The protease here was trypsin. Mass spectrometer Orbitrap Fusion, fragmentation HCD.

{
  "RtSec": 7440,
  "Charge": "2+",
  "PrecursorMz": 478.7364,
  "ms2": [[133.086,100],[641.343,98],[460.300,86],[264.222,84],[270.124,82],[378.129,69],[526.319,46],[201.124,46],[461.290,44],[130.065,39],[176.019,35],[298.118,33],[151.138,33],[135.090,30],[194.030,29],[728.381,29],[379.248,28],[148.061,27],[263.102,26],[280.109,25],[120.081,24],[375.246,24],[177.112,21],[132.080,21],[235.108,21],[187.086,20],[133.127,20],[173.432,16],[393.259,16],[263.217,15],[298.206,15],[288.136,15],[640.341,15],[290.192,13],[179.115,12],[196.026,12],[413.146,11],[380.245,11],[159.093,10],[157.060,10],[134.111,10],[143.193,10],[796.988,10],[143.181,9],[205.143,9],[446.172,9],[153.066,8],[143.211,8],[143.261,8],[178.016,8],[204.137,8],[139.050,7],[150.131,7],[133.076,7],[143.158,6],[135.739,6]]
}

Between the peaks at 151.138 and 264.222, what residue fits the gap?
For a gap of 113.084, the match is leucine or isoleucine (L/I), with residue mass 113.084.

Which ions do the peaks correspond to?
151.138 y1 +K[+4.0251] | 264.222 y2 +L | 379.248 y3 +D | 526.319 y4 +F | 641.343 y5 +D | 133.127 y1-H2O | 134.111 y1-NH3 | 298.118 b2-H2O | 413.146 b3-H2O | 288.136 a2 | 378.129 internal-DFD | 120.081 F immonium | 159.093 W immonium

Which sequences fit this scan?
EWDFDLK[+4.0251] (prob. 99%)

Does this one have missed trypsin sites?
None present.

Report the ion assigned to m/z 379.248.
At m/z 379.248 the ion is y3, which denotes the last 3 residues (DLK), charge 1+.

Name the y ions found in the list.
y1, y2, y3, y4 and y5.

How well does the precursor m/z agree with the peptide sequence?
m/z (calc) = 478.7367; error = -0.7 ppm.